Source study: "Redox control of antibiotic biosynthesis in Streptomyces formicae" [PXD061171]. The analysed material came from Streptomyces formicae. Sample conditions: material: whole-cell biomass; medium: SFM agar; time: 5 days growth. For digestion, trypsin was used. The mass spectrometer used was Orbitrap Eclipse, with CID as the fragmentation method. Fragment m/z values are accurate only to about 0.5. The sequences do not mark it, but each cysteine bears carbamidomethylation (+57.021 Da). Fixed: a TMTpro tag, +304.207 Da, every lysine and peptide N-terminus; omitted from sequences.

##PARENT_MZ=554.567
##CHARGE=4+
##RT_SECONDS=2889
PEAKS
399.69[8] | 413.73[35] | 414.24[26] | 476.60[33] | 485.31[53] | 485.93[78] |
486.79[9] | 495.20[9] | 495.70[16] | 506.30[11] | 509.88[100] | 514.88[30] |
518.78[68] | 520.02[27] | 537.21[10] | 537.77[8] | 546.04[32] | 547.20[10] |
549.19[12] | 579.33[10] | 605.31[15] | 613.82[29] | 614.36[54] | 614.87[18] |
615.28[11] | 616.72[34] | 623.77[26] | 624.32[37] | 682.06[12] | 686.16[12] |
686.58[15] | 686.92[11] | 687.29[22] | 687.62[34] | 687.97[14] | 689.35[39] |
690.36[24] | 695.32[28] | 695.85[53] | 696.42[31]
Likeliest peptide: VVADHYQEPAKPPR
Posterior probability: 90%
Formula: C88[13C]14H161N23[15N]4O27
Calculated monoisotopic mass: 2214.2406 Da
Intensity explained: 28%
From protein: Glycoside hydrolase (KY5_1385c, A0A291Q4G2)
Location: 398-411
Organism: Streptomyces formicae
Stretches of unproven order: V1-D4, Q7-E8, P9-R14
Annotation: 614.36 = y8++ | 695.85 = y9++ | 509.88 = y10+++ | 689.35 = b4 | 413.73 = b5++ | 623.77 = b8++